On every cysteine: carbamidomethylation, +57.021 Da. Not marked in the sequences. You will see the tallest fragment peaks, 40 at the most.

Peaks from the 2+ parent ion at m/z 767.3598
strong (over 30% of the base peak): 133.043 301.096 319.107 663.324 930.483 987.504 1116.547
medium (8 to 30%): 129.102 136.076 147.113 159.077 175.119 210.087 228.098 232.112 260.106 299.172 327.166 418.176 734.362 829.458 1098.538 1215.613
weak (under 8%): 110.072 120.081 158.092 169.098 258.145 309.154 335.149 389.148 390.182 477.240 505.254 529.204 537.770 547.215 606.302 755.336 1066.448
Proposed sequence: GTCVEGPVAGTGLCR
Est. probability: 99%
Could also be: none
PTMs: only the fixed ones
Elemental formula: C61H104N20O22S2
Precursor error: -1.6 ppm
Explained intensity: 78%
Backbone bonds with an ion: 11 of 14
Neutral mass: 1532.705 Da
Order not shown by the fragments: G1-T2, P7-V8, G12-L13
Ions assigned: immonium C(cam) = 133.043 | y1-NH3 = 158.092 | b2 = 159.077 | y1 = 175.119 | int(CV-CO) = 232.112 | int(CV) = 260.106 | b3-H2O = 301.096 | b3 = 319.107 | y2 = 335.149 | int(CVE) = 389.148 | a4 = 390.182 | b4 = 418.176 | y4 = 505.254 | b5-H2O = 529.204 | b5 = 547.215 | y5 = 606.302 | y6 = 663.324 | y7 = 734.362 | y9 = 930.483 | y10 = 987.504 | y11-H2O = 1098.538 | y11 = 1116.547 | y12 = 1215.613

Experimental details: The sample was obtained from Giardia lamblia ATCC 50803. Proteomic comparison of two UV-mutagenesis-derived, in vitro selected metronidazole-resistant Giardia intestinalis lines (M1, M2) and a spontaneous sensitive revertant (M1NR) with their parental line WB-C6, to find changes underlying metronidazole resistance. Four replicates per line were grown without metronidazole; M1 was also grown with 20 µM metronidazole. Sample conditions: material: trophozoite cells; medium: TYI-S-33; strain: WB-C6; genotype: parental, metronidazole sensitive. Protein digestion was performed with trypsin. MS/MS on Q Exactive Plus, fragmentation by HCD.